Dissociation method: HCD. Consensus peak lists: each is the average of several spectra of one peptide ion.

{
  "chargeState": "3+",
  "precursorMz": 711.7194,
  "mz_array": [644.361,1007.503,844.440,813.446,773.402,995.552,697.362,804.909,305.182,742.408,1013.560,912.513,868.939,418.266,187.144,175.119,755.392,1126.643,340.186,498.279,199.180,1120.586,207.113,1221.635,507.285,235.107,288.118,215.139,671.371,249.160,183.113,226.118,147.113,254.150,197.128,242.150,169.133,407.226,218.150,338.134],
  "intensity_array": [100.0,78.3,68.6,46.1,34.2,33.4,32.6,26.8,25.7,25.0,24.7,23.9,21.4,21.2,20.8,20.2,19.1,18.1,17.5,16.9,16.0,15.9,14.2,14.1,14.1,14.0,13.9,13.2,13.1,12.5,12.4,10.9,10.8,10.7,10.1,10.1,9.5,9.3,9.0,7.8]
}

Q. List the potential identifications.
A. KVGGSLEAAVTLYAEPELSAK (prob. 99%)

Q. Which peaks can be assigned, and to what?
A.
147.113,y1+
218.150,y2+
305.182,y3+
418.266,y4+
644.361,y6+
773.402,y7+
844.440,y8+
1007.503,y9+
1120.586,y10+
1221.635,y11+
671.371,b7+
742.408,b8+
813.446,b9+
407.226,b9++
912.513,b10+
1013.560,b11+
507.285,b11++
1126.643,b12+
755.392,y7-H2O+
995.552,b11-H2O+
498.279,b11-H2O++
187.144,internal TL-CO
197.128,internal TL-H2O
207.113,internal YA-CO
215.139,internal TL
235.107,internal YA
242.150,internal AAV
340.186,internal PEL

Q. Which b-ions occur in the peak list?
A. b7, b8, b9, b10, b11 and b12.

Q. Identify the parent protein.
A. Isoleucine--tRNA ligase (ileS, P00956), residues 831 to 851.

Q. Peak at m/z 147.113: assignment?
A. For m/z 147.113, the assignment is y1+: the last residue (K), charge 1+.